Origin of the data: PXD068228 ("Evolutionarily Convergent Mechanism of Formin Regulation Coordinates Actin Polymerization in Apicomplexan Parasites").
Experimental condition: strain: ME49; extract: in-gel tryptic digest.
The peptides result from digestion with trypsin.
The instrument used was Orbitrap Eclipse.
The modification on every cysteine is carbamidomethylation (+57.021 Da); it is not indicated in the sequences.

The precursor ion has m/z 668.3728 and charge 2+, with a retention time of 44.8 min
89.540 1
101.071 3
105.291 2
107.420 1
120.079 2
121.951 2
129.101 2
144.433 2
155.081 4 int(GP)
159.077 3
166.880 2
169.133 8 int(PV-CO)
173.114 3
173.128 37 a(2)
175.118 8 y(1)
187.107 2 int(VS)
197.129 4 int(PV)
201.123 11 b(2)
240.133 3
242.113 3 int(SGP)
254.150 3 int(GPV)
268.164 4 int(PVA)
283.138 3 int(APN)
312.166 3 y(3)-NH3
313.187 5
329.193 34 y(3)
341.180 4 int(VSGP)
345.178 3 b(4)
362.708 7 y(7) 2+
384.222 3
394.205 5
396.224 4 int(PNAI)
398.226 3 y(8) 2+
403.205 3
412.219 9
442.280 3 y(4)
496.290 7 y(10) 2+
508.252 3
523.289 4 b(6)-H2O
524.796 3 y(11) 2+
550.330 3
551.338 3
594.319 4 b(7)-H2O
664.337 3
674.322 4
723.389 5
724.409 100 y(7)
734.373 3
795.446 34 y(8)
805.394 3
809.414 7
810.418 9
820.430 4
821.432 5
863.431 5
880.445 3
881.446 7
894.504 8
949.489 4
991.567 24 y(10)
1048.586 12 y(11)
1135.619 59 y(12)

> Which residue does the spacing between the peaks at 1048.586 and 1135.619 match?
Subtraction gives 87.033, which matches the residue mass of serine (S) (87.032).

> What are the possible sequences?
TVSGPVAPNAIPGR, high

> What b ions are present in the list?
b2 and b4.

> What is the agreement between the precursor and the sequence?
We calculate m/z 668.3726, so the error is +0.3 ppm.